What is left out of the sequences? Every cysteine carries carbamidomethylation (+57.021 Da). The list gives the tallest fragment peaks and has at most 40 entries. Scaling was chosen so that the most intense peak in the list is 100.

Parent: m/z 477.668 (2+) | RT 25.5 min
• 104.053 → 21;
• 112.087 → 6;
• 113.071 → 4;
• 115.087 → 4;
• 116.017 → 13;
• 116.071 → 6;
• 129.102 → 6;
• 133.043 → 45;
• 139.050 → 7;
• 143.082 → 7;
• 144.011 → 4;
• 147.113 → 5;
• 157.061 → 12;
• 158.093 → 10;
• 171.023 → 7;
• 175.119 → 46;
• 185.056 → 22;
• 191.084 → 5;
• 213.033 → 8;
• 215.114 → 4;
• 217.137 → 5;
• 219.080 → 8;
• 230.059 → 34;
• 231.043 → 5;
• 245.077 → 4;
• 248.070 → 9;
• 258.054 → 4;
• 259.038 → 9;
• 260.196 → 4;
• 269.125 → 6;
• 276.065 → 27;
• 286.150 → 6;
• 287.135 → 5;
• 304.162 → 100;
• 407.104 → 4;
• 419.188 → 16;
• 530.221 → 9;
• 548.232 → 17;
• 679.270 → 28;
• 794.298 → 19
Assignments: 104.053 Imm-M, 112.087 Imm-R-NH3, 133.043 a1, 158.093 y1-NH3, 175.119 y1, 245.077 int ED, 248.070 a2, 258.054 b2-H2O, 276.065 b2, 286.150 y2-H2O, 287.135 y2-NH3, 304.162 y2, 407.104 b3, 419.188 y3, 530.221 y4-H2O, 548.232 y4, 679.270 y5, 794.298 y6
Peptide: CDMEDER (0.99)
Mods: only the fixed ones
Explained intensity: 67%
Precursor neutral mass: 953.321 Da
Residues the ladder does not order: none

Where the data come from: Sampled organism(s): Mus musculus. Sample conditions: strain: C57BL/6J; material: hippocampus; time: 7 days after status epilepticus induction. The peptides come from proteins digested with trypsin. Which instrument? Q Exactive.